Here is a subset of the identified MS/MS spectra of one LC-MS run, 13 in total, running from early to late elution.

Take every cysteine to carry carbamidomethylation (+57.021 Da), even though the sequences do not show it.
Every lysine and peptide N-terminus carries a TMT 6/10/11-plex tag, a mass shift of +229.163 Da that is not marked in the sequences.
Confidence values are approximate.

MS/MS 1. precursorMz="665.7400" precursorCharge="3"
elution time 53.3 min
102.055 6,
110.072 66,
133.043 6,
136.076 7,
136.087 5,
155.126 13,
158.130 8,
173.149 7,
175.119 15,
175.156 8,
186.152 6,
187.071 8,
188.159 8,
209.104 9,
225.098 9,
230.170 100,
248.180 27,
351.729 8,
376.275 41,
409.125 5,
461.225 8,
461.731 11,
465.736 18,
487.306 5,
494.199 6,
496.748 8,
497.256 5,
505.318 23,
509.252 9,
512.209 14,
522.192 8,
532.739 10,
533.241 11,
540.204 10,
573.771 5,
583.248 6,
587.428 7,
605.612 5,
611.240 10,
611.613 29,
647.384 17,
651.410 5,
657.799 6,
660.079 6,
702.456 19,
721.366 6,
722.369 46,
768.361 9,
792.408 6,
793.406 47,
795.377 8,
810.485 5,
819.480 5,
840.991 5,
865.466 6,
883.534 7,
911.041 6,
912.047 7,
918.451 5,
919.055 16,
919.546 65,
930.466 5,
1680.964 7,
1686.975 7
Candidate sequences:
  KDKATCVEK: 90%
Peak assignments: 230.170 = tag ion, 376.275 = y1, 505.318 = y2, 702.456 = b2, 647.384 = y7++, 351.729 = b2++, 587.428 = b1, 102.055 = immonium E, 865.466 = y5, 133.043 = immonium C(cam), 487.306 = y2-H2O

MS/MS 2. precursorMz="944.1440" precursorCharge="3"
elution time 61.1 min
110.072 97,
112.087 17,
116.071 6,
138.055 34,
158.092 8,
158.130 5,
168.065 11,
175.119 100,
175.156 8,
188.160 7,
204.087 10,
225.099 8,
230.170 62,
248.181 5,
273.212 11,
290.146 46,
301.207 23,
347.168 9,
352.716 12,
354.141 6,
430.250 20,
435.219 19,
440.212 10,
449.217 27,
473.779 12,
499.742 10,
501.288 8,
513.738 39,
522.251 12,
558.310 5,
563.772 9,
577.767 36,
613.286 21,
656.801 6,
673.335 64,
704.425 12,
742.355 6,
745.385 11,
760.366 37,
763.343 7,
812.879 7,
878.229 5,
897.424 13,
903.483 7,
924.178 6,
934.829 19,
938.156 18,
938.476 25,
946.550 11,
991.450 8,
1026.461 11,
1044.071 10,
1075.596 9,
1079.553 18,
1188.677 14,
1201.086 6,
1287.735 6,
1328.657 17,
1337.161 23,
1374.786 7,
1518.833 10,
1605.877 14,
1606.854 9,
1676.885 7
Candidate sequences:
  AEAGDSHEQASGSSVLELEKGDR: 99%
Peak assignments: 175.119 = y1, 110.072 = immonium H, 673.335 = b5, 230.170 = tag ion, 290.146 = y2, 513.738 = b8++, 760.366 = b6, 577.767 = b9++, 449.217 = b7++, 938.476 = p-NH3+++, 301.207 = b1, 613.286 = b10++, 430.250 = b2, 1079.553 = y18++, 1328.657 = b22++, 112.087 = immonium R-NH3, 1605.877 = y13, 1188.677 = y8, 897.424 = b7, 352.716 = y4++, 704.425 = y4, 473.779 = y6++, 273.212 = a1, 946.550 = y6, 1026.461 = b8, 440.212 = b7-H2O++, 1518.833 = y12, 1075.596 = y7, 347.168 = y3, 225.099 = SH internal, 501.288 = b3, 158.092 = y1-NH3, 763.343 = b14-H2O++, 1374.786 = y10, 812.879 = b15-H2O++, 742.355 = b6-H2O, 354.141 = SHE internal, 1287.735 = y9, 1201.086 = y21++, 656.801 = b11++, 558.310 = b4

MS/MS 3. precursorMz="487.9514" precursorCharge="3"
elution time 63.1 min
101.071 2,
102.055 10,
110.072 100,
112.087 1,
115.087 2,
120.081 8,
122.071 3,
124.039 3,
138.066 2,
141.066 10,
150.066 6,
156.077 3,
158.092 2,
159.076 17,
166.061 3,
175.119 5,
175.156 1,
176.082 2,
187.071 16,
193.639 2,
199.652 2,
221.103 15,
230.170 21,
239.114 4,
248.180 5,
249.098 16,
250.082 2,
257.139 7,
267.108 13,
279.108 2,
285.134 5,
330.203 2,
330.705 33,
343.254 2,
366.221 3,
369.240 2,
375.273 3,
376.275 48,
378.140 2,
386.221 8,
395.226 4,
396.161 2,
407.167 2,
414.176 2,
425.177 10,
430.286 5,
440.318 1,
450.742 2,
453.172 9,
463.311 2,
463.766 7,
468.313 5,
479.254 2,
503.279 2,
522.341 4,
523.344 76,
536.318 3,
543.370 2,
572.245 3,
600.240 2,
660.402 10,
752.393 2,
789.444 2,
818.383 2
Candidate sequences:
  RVPQTDLTFR: 90%
Peak assignments: 230.170 = tag ion, 120.081 = immonium F, 463.766 = b6++, 175.119 = y1, 468.313 = b2-NH3, 536.318 = y4, 193.639 = b1++, 158.092 = y1-NH3, 752.393 = y6, 101.071 = immonium Q, 112.087 = immonium R-NH3

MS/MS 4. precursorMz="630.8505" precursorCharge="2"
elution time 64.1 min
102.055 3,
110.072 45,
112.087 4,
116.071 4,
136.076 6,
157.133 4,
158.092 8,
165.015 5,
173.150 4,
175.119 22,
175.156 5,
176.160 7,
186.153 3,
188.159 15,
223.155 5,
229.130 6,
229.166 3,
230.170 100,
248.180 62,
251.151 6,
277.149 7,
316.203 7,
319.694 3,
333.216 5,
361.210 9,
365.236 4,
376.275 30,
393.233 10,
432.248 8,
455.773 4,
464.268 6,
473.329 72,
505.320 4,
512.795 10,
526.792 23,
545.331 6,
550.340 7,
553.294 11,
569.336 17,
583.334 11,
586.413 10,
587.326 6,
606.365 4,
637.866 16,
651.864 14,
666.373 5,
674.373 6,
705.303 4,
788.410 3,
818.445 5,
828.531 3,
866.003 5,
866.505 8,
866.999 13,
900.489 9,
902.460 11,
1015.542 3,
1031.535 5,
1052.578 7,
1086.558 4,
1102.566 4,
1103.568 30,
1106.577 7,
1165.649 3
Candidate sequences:
  MALENGGLAR: 90%
Peak assignments: 230.170 = tag ion, 175.119 = y1, 902.460 = b7, 361.210 = b1, 900.489 = y9, 432.248 = b2, 158.092 = y1-NH3, 587.326 = y6, 674.373 = b4, 229.130 = y2-NH3, 545.331 = b3, 333.216 = a1, 112.087 = immonium R-NH3, 1015.542 = b8, 102.055 = immonium E, 788.410 = b5

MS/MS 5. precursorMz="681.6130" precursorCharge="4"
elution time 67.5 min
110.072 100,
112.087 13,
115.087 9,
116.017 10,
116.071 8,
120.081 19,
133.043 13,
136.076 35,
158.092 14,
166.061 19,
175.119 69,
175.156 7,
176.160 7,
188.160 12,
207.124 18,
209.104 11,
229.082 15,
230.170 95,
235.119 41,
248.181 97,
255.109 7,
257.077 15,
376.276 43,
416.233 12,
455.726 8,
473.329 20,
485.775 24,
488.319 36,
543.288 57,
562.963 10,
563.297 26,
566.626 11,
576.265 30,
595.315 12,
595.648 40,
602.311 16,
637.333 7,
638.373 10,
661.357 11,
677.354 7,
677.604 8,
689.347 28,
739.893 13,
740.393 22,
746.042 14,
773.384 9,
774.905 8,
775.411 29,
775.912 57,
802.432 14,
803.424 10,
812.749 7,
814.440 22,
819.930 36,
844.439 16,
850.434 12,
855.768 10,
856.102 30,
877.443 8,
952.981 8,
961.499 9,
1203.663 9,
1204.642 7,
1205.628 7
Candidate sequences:
  GECIIYSNKDDRPNDLSLR: 99%
Peak assignments: 230.170 = tag ion, 175.119 = y1, 543.288 = y9++, 819.930 = b10++, 488.319 = y4, 136.076 = immonium Y, 576.265 = b3, 689.347 = b4, 485.775 = y8++, 814.440 = y7, 746.042 = b15+++, 802.432 = b5, 158.092 = y1-NH3, 112.087 = immonium R-NH3, 133.043 = immonium C(cam), 416.233 = b2, 850.434 = b18+++, 661.357 = a4, 961.499 = y14++, 877.443 = b11++, 677.604 = p-NH3++++ isotope, 952.981 = y14-NH3++, 677.354 = p-NH3++++, 812.749 = b17+++, 637.333 = b12+++

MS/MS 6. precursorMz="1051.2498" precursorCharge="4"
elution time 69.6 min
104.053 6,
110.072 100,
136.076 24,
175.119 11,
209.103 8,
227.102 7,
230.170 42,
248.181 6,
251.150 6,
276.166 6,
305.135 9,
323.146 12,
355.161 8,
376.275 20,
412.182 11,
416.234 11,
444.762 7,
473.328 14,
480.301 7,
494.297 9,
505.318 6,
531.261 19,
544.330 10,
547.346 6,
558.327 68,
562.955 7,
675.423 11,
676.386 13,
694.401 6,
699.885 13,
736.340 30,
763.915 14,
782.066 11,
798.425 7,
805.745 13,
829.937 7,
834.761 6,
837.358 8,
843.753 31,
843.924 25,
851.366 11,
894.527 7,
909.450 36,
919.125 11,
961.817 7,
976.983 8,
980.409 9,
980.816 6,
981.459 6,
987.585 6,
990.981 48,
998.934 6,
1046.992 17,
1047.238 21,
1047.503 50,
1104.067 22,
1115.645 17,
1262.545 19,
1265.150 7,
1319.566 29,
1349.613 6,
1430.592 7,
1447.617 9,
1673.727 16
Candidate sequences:
  ADDKVQPGEQCMYILHANPEQGPGQEDSNCVTR: 99%
Peak assignments: 110.072 = immonium H, 558.327 = b6++, 990.981 = b13++, 230.170 = tag ion, 909.450 = b12++, 843.753 = b18+++, 736.340 = y6, 1319.566 = y12, 843.924 = b11++, 136.076 = immonium Y, 1104.067 = b15++, 1047.238 = p-NH3++++ isotope, 531.261 = b3, 1262.545 = y11, 1046.992 = p-NH3++++, 1115.645 = b6, 1673.727 = y15, 763.915 = b10++, 699.885 = b9++, 805.745 = b17+++, 323.146 = HAN internal, 175.119 = y1, 416.234 = b2, 412.182 = QPGE internal, 919.125 = b20+++, 851.366 = y7, 782.066 = b16+++, 1447.617 = y13, 494.297 = b5++, 980.409 = y8, 209.103 = HA internal, 837.358 = y15++, 355.161 = PEQ internal, 961.817 = b21+++, 227.102 = PE internal, 444.762 = b4++, 1430.592 = y13-NH3, 276.166 = y2, 251.150 = LH internal, 980.816 = b22+++, 987.585 = b5, 104.053 = immonium M

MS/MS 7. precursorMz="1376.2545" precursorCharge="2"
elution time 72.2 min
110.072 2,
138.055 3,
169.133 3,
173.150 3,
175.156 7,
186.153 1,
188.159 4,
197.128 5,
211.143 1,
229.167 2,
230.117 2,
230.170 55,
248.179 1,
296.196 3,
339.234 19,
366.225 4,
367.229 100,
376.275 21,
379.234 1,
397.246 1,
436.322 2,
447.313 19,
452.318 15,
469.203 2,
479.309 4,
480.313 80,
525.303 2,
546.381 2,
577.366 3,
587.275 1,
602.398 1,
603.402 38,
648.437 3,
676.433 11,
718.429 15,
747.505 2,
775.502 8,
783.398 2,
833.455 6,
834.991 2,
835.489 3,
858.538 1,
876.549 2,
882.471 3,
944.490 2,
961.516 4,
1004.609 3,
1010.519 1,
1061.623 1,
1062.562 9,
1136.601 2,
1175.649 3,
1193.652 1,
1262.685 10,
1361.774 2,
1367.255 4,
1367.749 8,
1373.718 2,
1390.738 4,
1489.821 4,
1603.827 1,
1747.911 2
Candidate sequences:
  HIPVVTQGSNVQSLTQDDGVAK: 99%
Peak assignments: 367.229 = b1, 480.313 = b2, 230.170 = tag ion, 603.402 = y4, 376.275 = y1, 447.313 = y2, 339.234 = a1, 718.429 = y5, 452.318 = a2, 676.433 = b4, 1062.562 = y8, 775.502 = b5, 1367.749 = p-NH3++, 833.455 = y6, 197.128 = PV internal, 961.516 = y7, 1390.738 = y11, 1367.255 = p-H2O++, 1489.821 = b12, 169.133 = PV-CO internal, 648.437 = a4, 1004.609 = b7, 296.196 = PVV internal, 1175.649 = y9, 577.366 = b3, 546.381 = y3, 1361.774 = b11, 876.549 = b6, 747.505 = a5, 525.303 = PVVTQ internal, 1373.718 = y11-NH3, 1747.911 = y15, 1136.601 = y20++, 110.072 = immonium H, 944.490 = y7-NH3, 858.538 = b6-H2O, 1061.623 = b8, 211.143 = IP internal, 397.246 = PVVT internal

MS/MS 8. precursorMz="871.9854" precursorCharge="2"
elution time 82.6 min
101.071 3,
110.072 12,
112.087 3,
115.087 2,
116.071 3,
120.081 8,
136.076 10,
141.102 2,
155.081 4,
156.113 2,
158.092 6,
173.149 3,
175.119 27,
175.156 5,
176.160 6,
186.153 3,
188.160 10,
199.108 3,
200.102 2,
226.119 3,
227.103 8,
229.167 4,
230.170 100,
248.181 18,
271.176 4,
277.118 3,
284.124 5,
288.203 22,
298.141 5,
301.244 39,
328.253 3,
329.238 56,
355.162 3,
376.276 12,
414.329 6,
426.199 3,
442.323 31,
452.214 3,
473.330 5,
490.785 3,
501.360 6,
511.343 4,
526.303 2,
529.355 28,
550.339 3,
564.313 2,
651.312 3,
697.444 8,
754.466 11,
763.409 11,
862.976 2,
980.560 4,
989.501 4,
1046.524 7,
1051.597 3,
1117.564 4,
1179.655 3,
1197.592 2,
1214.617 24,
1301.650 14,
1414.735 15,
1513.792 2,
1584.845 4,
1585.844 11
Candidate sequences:
  VLSPAGPEAQFELR: 99%
Peak assignments: 230.170 = tag ion, 329.238 = b1, 301.244 = a1, 442.323 = b2, 529.355 = b3, 175.119 = y1, 1214.617 = y11, 288.203 = y2, 1414.735 = y13, 1301.650 = y12, 754.466 = b6, 763.409 = y6, 120.081 = immonium F, 227.103 = PE internal, 697.444 = b5, 1046.524 = y9, 158.092 = y1-NH3, 501.360 = a3, 414.329 = a2, 284.124 = GPE internal, 298.141 = PEA internal, 989.501 = y8, 271.176 = y2-NH3, 511.343 = b3-H2O, 155.081 = GP internal, 980.560 = b8, 1117.564 = y10, 1051.597 = b9, 101.071 = immonium Q, 112.087 = immonium R-NH3, 199.108 = PE-CO internal, 355.162 = AGPE internal, 426.199 = PEAQ internal, 452.214 = PAGPE internal, 226.119 = PAG internal, 1179.655 = b10, 277.118 = FE internal, 200.102 = AQ internal, 564.313 = y4, 1197.592 = y11-NH3, 862.976 = p-H2O++

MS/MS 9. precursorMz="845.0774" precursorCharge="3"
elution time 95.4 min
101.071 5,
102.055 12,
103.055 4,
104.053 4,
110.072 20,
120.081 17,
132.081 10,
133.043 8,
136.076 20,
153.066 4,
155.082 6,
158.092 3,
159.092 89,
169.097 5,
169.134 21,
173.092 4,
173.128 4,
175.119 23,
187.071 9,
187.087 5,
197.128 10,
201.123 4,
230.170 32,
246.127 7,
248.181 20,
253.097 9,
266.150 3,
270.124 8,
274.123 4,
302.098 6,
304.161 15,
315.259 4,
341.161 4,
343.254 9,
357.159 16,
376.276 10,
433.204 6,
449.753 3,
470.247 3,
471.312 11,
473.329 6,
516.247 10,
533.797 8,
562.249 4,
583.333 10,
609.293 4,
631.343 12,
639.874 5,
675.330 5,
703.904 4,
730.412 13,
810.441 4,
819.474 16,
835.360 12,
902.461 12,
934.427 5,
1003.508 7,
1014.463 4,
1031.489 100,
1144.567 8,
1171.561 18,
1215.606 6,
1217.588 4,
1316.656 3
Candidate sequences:
  IQCVDGEWTALPVCIEEER: 99%
Peak assignments: 159.092 = immonium W, 230.170 = tag ion, 175.119 = y1, 169.134 = PV-CO internal, 357.159 = PVC internal, 304.161 = y2, 730.412 = b4, 102.055 = immonium E, 631.343 = b3, 835.360 = y6, 902.461 = b6, 471.312 = b2, 197.128 = PV internal, 516.247 = y8++, 343.254 = b1, 187.071 = GE internal, 1144.567 = y9, 133.043 = immonium C(cam), 246.127 = CI-CO internal, 1215.606 = y10, 433.204 = y3, 302.098 = DGE internal, 155.082 = TA-H2O internal, 934.427 = y7, 101.071 = immonium Q, 675.330 = y5, 562.249 = y4, 173.092 = TA internal, 1217.588 = b8, 315.259 = a1, 274.123 = CI internal, 1316.656 = y11, 158.092 = y1-NH3

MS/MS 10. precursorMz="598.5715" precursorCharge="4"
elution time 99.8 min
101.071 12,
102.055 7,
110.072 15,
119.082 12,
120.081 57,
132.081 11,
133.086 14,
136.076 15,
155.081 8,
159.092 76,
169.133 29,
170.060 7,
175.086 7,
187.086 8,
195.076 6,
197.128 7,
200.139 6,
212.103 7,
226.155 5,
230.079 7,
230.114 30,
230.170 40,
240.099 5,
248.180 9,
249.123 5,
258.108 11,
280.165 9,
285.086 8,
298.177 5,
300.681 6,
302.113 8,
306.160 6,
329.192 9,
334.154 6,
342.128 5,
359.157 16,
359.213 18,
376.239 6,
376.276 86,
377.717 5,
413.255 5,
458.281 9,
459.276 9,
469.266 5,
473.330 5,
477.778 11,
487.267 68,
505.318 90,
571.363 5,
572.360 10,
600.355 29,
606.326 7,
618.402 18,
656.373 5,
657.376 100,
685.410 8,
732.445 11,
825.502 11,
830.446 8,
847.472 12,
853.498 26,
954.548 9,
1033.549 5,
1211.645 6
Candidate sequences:
  EQLGPVTQEFWDNLEK: 99%
Peak assignments: 657.376 = b4, 505.318 = y2, 376.276 = y1, 159.092 = immonium W, 487.267 = b2, 120.081 = immonium F, 230.170 = tag ion, 230.114 = TQ internal, 600.355 = b3, 169.133 = PV-CO internal, 853.498 = b6, 359.213 = b1, 618.402 = y3, 359.157 = TQE internal, 847.472 = y5, 101.071 = immonium Q, 732.445 = y4, 825.502 = a6, 258.108 = QE internal, 572.360 = a3, 459.276 = a2, 954.548 = b7, 280.165 = PVT-H2O internal, 830.446 = y5-NH3, 302.113 = WD internal, 155.081 = GP internal, 212.103 = TQ-H2O internal, 230.079 = DN internal, 102.055 = immonium E, 197.128 = PV internal, 306.160 = FW-CO internal, 1211.645 = b9, 334.154 = FW internal, 298.177 = PVT internal, 1033.549 = y6, 240.099 = QE-H2O internal

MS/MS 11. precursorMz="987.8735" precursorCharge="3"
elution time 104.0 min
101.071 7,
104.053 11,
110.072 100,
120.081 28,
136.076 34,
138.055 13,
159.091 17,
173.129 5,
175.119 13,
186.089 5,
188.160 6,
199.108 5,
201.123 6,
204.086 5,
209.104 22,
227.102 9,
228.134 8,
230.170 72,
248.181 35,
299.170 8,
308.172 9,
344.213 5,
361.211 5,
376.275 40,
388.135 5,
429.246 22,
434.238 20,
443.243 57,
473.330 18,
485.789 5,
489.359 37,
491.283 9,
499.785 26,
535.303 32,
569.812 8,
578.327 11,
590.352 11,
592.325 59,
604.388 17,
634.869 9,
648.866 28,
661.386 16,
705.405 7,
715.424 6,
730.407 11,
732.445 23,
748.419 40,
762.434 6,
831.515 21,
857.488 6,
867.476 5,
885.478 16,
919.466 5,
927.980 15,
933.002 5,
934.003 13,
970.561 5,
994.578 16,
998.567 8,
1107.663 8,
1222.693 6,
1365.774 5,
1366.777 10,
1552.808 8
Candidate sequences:
  NFVASHIANILNSEDLYVQDLK: 99%
Peak assignments: 110.072 = immonium H, 230.170 = tag ion, 592.325 = b9++, 443.243 = b6++, 376.275 = y1, 748.419 = b5, 489.359 = y2, 136.076 = immonium Y, 535.303 = b8++, 648.866 = b10++, 120.081 = immonium F, 499.785 = b7++, 732.445 = y4, 831.515 = y5, 434.238 = b6-H2O++, 604.388 = y3, 994.578 = y6, 661.386 = b4, 885.478 = b6, 927.980 = b15++, 590.352 = b3, 730.407 = b5-H2O, 491.283 = b2, 998.567 = b7, 1552.808 = y11, 1107.663 = y7, 228.134 = NI internal, 299.170 = IAN internal, 101.071 = immonium Q, 705.405 = b11++, 857.488 = a6, 762.434 = b12++, 1222.693 = y8, 715.424 = y4-NH3, 186.089 = AN internal, 970.561 = a7, 919.466 = b15-NH3++, 344.213 = b1

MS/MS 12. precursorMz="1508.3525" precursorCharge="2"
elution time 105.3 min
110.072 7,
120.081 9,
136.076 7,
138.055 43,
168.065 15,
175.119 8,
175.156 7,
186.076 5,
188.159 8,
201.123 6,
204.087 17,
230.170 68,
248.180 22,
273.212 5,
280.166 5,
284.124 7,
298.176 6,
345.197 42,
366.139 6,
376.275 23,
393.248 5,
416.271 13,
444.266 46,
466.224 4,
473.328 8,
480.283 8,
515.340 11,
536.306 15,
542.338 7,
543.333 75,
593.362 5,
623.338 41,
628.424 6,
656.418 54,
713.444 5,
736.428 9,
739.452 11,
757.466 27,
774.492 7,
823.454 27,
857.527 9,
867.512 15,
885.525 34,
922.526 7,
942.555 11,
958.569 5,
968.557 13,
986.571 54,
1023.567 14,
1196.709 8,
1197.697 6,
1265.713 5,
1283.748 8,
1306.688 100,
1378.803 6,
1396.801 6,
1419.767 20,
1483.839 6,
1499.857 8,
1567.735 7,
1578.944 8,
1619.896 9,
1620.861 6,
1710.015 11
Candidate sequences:
  DVVLTQTPLSLSVIPGETVTISCK: 95%
Peak assignments: 543.333 = b3, 230.170 = tag ion, 986.571 = b7, 656.418 = b4, 444.266 = b2, 345.197 = b1, 623.338 = y3, 885.525 = b6, 757.466 = b5, 376.275 = y1, 536.306 = y2, 867.512 = b6-H2O, 416.271 = a2, 968.557 = b7-H2O, 515.340 = a3, 739.452 = b5-H2O, 736.428 = y4, 1619.896 = y13, 857.527 = a6, 1196.709 = b9, 1283.748 = b10, 284.124 = PGE internal, 1378.803 = b11-H2O, 628.424 = a4, 201.123 = LS internal, 298.176 = PLS internal, 280.166 = PLS-H2O internal

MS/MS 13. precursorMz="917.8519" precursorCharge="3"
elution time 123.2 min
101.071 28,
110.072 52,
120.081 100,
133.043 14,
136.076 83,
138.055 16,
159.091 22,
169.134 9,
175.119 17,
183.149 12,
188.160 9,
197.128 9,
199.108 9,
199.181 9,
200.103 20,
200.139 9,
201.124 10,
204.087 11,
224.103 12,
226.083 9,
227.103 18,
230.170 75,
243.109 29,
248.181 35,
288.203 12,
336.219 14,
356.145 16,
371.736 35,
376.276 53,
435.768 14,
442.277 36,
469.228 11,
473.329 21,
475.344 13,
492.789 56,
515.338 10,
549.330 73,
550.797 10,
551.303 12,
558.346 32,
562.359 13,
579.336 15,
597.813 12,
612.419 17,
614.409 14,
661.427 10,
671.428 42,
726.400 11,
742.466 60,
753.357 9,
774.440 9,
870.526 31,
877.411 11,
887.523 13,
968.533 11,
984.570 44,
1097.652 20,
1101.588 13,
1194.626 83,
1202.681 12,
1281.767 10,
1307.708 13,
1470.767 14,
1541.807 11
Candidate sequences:
  TLNLAQNLLAYLPEELFHPLGR: 99%
Peak assignments: 120.081 = immonium F, 1194.626 = y10, 136.076 = immonium Y, 230.170 = tag ion, 742.466 = b5, 110.072 = immonium H, 984.570 = b7, 671.428 = b4, 442.277 = y4, 558.346 = b3, 870.526 = b6, 243.109 = QN internal, 101.071 = immonium Q, 200.103 = AQ internal, 1097.652 = b8, 227.103 = PE internal, 175.119 = y1, 356.145 = PEE internal, 579.336 = y5, 1470.767 = y12, 1307.708 = y11, 597.813 = y10++, 1541.807 = y13, 469.228 = LPEE internal, 968.533 = y8, 726.400 = y6, 1281.767 = b10, 199.108 = PE-CO internal, 753.357 = PEELFH internal

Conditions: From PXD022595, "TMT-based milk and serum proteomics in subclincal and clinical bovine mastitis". Source organism: Bos taurus. Naturally occurring bovine mastitis was studied by quantifying milk and serum proteome changes in healthy cows, cows with subclinical mastitis and cows with clinical mastitis. Samples from individual cows were TMT sixplex labelled together with a pooled internal standard and analysed by shotgun LC-MS/MS; these runs are the serum sets. BCA protein assay; 35 µg protein reduced (DTT), alkylated (IAA), acetone-precipitated, trypsin-digested; TMT sixplex labelling with pooled internal standard; DDA LC-MS/MS on Q Exactive. Conditions of this sample: material: serum. Proteolysis: trypsin. What were the spectra measured on? Q Exactive.